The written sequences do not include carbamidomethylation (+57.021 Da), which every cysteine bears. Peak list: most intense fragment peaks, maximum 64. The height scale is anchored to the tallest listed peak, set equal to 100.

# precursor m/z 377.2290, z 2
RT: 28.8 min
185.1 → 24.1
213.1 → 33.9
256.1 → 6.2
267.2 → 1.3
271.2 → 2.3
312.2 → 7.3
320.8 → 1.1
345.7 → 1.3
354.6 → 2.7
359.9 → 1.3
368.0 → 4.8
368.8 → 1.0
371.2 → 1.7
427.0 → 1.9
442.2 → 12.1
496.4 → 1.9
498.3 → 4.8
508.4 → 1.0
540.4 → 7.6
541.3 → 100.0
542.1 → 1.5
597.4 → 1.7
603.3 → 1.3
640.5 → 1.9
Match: IVVADAR(+10)
Est. probability: 99%
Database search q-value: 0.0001
Protein match: Small ribosomal subunit protein bS16 (rpsP, A6QGD8)
Position in protein: 20-26
Organism: Staphylococcus aureus
Neutral mass: 752.443 Da
Assigned peaks:
256.1	y2 +AR(+10)
371.2	y3 +D
442.2	y4 +A
541.3	y5 +V
271.2	y5 2+
213.1	b2 +IV
312.2	b3 +V
498.3	b5 +AD
185.1	y1 or a2

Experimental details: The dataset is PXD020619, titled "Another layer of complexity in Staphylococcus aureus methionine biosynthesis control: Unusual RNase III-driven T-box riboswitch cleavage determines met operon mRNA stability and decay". Material from Staphylococcus aureus subsp. aureus str. Newman was analysed. enzyme=trypsin. Fragmented by CID. The fragment scans are low resolution (about ±0.5 m/z).